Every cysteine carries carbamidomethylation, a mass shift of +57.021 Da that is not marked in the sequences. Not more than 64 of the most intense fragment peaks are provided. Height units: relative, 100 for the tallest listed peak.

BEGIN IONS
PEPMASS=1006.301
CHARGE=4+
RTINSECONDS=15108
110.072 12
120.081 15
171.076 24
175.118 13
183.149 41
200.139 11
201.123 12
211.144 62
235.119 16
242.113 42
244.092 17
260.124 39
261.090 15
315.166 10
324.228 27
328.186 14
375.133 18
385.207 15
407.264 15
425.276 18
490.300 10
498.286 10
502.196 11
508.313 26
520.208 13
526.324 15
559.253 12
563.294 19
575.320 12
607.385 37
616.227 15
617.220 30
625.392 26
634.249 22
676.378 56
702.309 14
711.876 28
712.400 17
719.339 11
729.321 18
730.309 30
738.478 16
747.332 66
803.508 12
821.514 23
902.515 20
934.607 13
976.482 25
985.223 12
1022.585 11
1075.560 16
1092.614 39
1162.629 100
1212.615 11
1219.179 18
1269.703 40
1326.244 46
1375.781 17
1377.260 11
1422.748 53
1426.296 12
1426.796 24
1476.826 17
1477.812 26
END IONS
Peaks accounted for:
m/z 175.12: y1 +R
m/z 563.29: y5
m/z 676.38: y6 +L
m/z 976.48: y9 +NAD
m/z 1075.56: y10 +V
m/z 1212.62: y11 +H
m/z 1422.75: y13 +PL
m/z 711.88: y13++
m/z 1162.63: y21++
m/z 1219.18: y22++ +L
m/z 1269.70: y23++ +T
m/z 1326.24: y24++ +I
m/z 1375.78: y25++ +V
m/z 1426.30: y26++ +T
m/z 1476.83: y27++ +T
m/z 1022.59: y28+++ +I
m/z 1092.61: y30+++ +PI
m/z 260.12: b3 +TSA
m/z 520.21: b5 +ME
m/z 634.25: b6 +N
m/z 747.33: b7 +I
m/z 171.08: b2-H2O
m/z 242.11: b3-H2O
m/z 502.20: b5-H2O
m/z 617.22: b6-NH3
m/z 729.32: b7-H2O
m/z 730.31: b7-NH3
m/z 719.34: a7
m/z 183.15: internal IP-CO
m/z 201.12: internal TV
m/z 211.14: internal IP
m/z 235.12: internal PH
m/z 244.09: internal EN
m/z 261.09: internal ME
m/z 324.23: internal IPI
m/z 375.13: internal MEN
m/z 425.28: internal PIIT
m/z 526.32: internal PIITT
m/z 625.39: internal PIITTV
m/z 110.07: imm(H)
m/z 120.08: imm(F)
m/z 1426.80: y26++ iso1
Possible sequences: {"TSAMENIPIITTVITLPHVIVENIPLHVNADLPSFGR": "99%"}
PTMs: none
Molecular formula: C182H297N47O53S
Theoretical neutral mass: 4021.1711 Da
Intensity explained: 76%
Bonds covered: 19 of 36
Protein's organism: Homo sapiens
Precursor neutral mass: 4021.175 Da
Order not fixed by the main ion series: T1-A3, M4-E5, P8-I9, P17-I24, P25-L26, N29-D31, P33-G36

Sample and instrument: Biological source: Homo sapiens. Conditions of this sample: material: cell line; strain: OVCA433. The digestion used trypsin. The method of fragmentation was HCD.